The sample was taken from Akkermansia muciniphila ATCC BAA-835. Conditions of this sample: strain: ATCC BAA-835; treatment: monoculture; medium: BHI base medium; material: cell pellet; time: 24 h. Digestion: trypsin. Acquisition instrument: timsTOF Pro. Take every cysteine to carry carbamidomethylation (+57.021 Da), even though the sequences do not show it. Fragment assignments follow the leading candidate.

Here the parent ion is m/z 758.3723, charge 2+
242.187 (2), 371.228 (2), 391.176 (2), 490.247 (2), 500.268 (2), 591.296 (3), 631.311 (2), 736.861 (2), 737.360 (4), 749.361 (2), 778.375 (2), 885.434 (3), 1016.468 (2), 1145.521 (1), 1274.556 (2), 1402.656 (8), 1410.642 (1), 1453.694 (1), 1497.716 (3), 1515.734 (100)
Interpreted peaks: b2 = 242.19, b3 = 371.23, y3 = 391.18, y4 = 490.25, b4 = 500.27, y5 = 591.30, b5 = 631.31, parent-H2O++ = 749.36, b6 = 778.38, y7 = 885.43, y8 = 1016.47, y9 = 1145.52, y10 = 1274.56, y11 = 1402.66, parent = 1515.73
Best hit: LKEEMFFTVDEK [99%]
Modified residues: none; Monoisotopic mass: 1514.7327 Da; Precursor mass error: -1.7 ppm; Explained intensity: 92%; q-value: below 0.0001; Source protein: Protein translocase subunit SecA (secA, B2UPV6); Protein positions: 406-417; Species: Akkermansia muciniphila; Observed mass: 1514.730 Da; Residues whose order the peaks leave open: D10-K12